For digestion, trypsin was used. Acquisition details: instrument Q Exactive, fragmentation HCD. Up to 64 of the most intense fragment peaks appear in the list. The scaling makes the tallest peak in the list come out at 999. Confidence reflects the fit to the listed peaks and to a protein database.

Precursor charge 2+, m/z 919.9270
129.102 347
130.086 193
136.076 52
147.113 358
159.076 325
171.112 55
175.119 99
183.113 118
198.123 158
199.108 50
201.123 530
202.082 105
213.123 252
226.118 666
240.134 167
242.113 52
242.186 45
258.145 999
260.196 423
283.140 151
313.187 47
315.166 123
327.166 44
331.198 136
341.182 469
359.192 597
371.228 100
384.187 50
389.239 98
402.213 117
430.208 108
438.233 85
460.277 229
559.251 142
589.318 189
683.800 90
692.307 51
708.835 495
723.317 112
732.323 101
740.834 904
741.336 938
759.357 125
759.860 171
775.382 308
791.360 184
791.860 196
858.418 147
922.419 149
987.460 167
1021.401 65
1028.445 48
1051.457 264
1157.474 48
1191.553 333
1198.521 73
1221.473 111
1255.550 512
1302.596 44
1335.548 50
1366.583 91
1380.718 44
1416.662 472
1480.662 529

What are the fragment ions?
y1 +K 147.113
y2 +L 260.196
y3 +E 389.239
y4 +A 460.277
y5 +E 589.318
y7 +GE 775.382
y8 +M(ox) 922.419
y9 +E 1051.457
y10 +F 1198.521
y11 +G 1255.550
y12++ +Q 692.307
y13 +P 1480.662
y13++ 740.834
y14++ +T 791.360
b2 +TG 159.076
b3 +V 258.145
b4 +T 359.192
y1-H2O 129.102
y1-NH3 130.086
y2-H2O 242.186
y3-H2O 371.228
y8-CH4SO 858.418
y9-CH4SO 987.460
y11-CH4SO 1191.553
y12-NH3 1366.583
y12-NH3++ 683.800
y13-CH4SO 1416.662
y13-CH4SO++ 708.835
y13-NH3++ 732.323
y14-CH4SO++ 759.357
b3-H2O 240.134
b4-H2O 341.182
b5-H2O 438.233
a4 331.198
internal TP-CO 171.112
internal VT-H2O 183.113
internal PQ-CO 198.123
internal TP 199.108
internal VT 201.123
internal PQ 226.118
internal PQG 283.140
internal TPQ 327.166
internal TPQG 384.187
internal PQGF 430.208
internal PQGFE 559.251
y13++ iso1 741.336
y14-CH4SO++ iso1 759.860
y14++ iso1 791.860

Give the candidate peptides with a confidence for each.
TGVTPQGFEM(ox)GEEAELK
Estimated probability: 99%

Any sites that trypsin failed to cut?
There are none.

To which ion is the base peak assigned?
The peak at m/z 258.145 is assigned to b3, which represents the first 3 residues (TGV), charge 1+.

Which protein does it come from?
Recombination-associated protein RdgC (rdgC, B6EK88), residues 182 to 198.

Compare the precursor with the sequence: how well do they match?
The calculated m/z comes out at 919.9275, for an error of -0.5 ppm.